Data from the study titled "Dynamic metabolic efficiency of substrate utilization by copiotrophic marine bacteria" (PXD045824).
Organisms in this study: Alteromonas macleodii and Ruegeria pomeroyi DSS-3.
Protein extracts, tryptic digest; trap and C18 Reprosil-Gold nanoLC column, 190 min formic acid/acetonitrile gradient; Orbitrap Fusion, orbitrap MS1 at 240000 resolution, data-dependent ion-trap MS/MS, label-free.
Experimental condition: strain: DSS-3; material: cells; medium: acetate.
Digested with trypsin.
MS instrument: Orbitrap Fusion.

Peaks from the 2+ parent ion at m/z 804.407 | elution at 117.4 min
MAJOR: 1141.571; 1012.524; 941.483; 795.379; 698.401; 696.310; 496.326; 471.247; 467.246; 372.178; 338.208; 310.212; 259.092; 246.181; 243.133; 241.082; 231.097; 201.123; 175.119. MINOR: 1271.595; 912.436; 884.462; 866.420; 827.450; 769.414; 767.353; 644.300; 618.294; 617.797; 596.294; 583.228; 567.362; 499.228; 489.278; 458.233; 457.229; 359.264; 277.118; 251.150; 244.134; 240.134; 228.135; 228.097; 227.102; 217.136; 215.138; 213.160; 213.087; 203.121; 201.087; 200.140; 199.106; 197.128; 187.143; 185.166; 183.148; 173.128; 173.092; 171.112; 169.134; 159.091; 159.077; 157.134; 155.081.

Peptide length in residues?
15 residues.

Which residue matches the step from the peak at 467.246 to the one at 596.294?
It works out to 129.048, which fits glutamate (E) (residue mass 129.043).

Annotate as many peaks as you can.
173.092 int. EA-CO, 185.166 int. LV-CO, 197.128 a2, 201.087 int. EA, 213.160 int. LV, 215.138 int. IE-CO, 231.097 int. EE-CO, 241.082 int. EE-H2O, 243.133 int. IE, 246.181 y2, 251.150 int. HL, 259.092 int. EE, 310.212 a3, 338.208 b3, 359.264 y3, 372.178 int. IEE, 467.246 b4, 471.247 y9++, 496.326 y4, 567.362 y5, 596.294 b5, 698.401 y6, 827.450 y7, 884.462 y8, 941.483 y9, 1012.524 y10, 1141.571 y11

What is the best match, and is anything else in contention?
[Gln->pyro-Glu]-QLIEEAGGEMAHLVK
Match probability: 99%
Next best: none in contention

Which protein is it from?
Endoribonuclease L-PSP family protein (SPO3680, Q5LM83, Ruegeria pomeroyi), residues 70 to 84.

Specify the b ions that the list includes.
b3, b4 and b5.